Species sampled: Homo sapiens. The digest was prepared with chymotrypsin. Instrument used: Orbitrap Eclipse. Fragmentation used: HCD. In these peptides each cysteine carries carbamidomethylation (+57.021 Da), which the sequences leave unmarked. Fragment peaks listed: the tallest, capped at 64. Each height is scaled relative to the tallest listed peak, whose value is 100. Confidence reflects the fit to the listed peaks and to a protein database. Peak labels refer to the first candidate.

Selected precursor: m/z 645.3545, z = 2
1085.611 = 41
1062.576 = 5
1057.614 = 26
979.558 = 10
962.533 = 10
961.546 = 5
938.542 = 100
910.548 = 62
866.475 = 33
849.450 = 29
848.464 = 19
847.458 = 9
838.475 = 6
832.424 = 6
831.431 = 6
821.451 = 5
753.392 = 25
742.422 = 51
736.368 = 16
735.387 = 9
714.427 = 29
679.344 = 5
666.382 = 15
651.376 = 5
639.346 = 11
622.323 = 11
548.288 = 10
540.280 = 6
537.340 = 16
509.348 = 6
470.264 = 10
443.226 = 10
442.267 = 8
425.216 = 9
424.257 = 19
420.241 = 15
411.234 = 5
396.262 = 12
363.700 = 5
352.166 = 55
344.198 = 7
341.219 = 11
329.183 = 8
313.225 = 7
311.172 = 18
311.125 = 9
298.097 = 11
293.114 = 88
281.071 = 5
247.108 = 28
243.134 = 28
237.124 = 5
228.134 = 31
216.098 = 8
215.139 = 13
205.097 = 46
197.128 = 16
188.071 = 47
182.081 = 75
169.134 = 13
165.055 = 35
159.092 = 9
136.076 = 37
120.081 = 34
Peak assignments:
205.097,y(1)+ +W
352.166,y(2)+ +F
548.288,y(4)+ +PV
1062.576,y(9)+
228.134,b(2)+ +VQ
329.183,b(3)+ +T
742.422,b(7)+
420.241,b(8)++ +P
938.542,b(9)+ +V
1085.611,b(10)+ +F
311.172,b(3)-H2O+
411.234,b(8)-H2O++
714.427,a(7)+
910.548,a(9)+
1057.614,a(10)+
344.198,internal-PVF
120.081,immonium F
159.092,immonium W
Possible peptides:
1) VQTRGSIPVFW | 99%
Modified residues: none
Chemical formula: C61H92N16O15
Precursor error: +1.3 ppm
Bond coverage: 6 of 10
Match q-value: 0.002
Source protein: Phosphatidylinositol-3-phosphatase SAC1 (SACM1L, Q9NTJ5)
Protein positions: 254-264
Species: Homo sapiens
Measured neutral mass: 1288.694 Da